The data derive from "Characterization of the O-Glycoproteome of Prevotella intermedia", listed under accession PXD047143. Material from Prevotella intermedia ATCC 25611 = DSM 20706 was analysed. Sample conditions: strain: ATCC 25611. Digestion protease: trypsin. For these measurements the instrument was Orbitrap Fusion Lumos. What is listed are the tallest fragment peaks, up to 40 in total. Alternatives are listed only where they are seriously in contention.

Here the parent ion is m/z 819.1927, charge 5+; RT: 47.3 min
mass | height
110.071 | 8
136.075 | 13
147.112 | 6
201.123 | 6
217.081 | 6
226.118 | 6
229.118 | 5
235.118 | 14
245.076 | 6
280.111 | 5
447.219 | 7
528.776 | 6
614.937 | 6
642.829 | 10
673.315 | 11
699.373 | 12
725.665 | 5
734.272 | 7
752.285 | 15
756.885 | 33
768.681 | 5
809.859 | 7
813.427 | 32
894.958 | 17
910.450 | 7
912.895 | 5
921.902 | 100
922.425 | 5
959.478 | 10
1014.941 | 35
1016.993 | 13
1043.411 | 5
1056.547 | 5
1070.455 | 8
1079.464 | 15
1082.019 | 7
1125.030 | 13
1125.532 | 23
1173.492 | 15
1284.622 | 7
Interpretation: HPDTGEDLN(deam)GSHKLDLLSEDEYLDILDNRLPEGNEK (favoured, 65%); else HPDTGEDLNGSHKLDLLSEDEYLDILDNRLPEGNEK via the M+1 peak (outside chance, 15%)
A deamidated peptide is hard to tell from a heavier isotope of the unmodified one.
Ions assigned (first sequence):
147.112 → y1
447.219 → y4
673.315 → y6
1056.547 → y9
528.776 → y9^2
642.829 → y11^2
699.373 → y12^2
756.885 → y13^2
813.427 → y14^2
894.958 → y15^2
959.478 → y16^2
1016.993 → y17^2
1125.030 → y19^2
235.118 → b2
752.285 → b7
725.665 → b20^3
768.681 → b21^3
734.272 → b7-H2O
201.123 → int LS
217.081 → int DT
229.118 → int DL
245.076 → int ED
110.071 → imm. H
136.075 → imm. Y
1125.532 → y19^2 M+1